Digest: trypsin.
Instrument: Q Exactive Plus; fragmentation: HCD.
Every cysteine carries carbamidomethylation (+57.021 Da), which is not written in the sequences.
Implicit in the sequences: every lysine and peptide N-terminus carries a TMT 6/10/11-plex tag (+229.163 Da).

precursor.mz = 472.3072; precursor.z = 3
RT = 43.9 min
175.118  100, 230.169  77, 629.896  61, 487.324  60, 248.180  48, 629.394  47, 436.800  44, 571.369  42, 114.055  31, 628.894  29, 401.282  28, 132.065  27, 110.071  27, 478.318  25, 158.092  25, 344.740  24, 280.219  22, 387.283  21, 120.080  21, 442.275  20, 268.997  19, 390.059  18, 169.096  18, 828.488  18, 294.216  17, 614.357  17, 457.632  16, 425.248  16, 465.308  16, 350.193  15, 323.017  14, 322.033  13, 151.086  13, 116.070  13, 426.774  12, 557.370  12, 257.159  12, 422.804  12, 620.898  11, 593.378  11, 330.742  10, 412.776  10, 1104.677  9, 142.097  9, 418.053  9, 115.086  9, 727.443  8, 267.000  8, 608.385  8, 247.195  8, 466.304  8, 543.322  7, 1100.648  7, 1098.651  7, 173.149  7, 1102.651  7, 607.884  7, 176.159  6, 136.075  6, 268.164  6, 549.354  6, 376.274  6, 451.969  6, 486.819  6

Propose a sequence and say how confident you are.
KTLATPAVR
Assignment confidence: 0.99

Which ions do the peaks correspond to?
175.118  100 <y1>, 230.169  77 <cleaved tag>, 629.896  61 <unknown>, 487.324  60 <b5(2+)>, 248.180  48 <unknown>, 629.394  47 <unknown>, 436.800  44 <b4(2+)>, 571.369  42 <b7(2+)>, 114.055  31 <unknown>, 628.894  29 <unknown>, 401.282  28 <b3(2+)>, 132.065  27 <unknown>, 110.071  27 <unknown>, 478.318  25 <b5-18(2+)>, 158.092  25 <y1-17>, 344.740  24 <b2(2+)>, 280.219  22 <unknown>, 387.283  21 <unknown>, 120.080  21 <unknown>, 442.275  20 <y4>, 268.997  19 <unknown>, 390.059  18 <unknown>, 169.096  18 <unknown>, 828.488  18 <y8>, 294.216  17 <b1(2+)>, 614.357  17 <y6>, 457.632  16 <unknown>, 425.248  16 <y4-17>, 465.308  16 <unknown>, 350.193  15 <unknown>, 323.017  14 <unknown>, 322.033  13 <unknown>, 151.086  13 <unknown>, 116.070  13 <unknown>, 426.774  12 <unknown>, 557.370  12 <unknown>, 257.159  12 <y2-17>, 422.804  12 <unknown>, 620.898  11 <b8(2+)>, 593.378  11 <unknown>, 330.742  10 <unknown>, 412.776  10 <unknown>, 1104.677  9 <unknown>, 142.097  9 <unknown>, 418.053  9 <unknown>, 115.086  9 <unknown>, 727.443  8 <y7>, 267.000  8 <unknown>, 608.385  8 <unknown>, 247.195  8 <unknown>, 466.304  8 <precursor-18(3+)>, 543.322  7 <y5>, 1100.648  7 <unknown>, 1098.651  7 <unknown>, 173.149  7 <unknown>, 1102.651  7 <unknown>, 607.884  7 <unknown>, 176.159  6 <unknown>, 136.075  6 <unknown>, 268.164  6 <int. PAV>, 549.354  6 <unknown>, 376.274  6 <unknown>, 451.969  6 <unknown>, 486.819  6 <unknown>

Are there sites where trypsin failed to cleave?
Uncut after K1; total 1.

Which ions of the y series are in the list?
y1, y4, y5, y6, y7 and y8.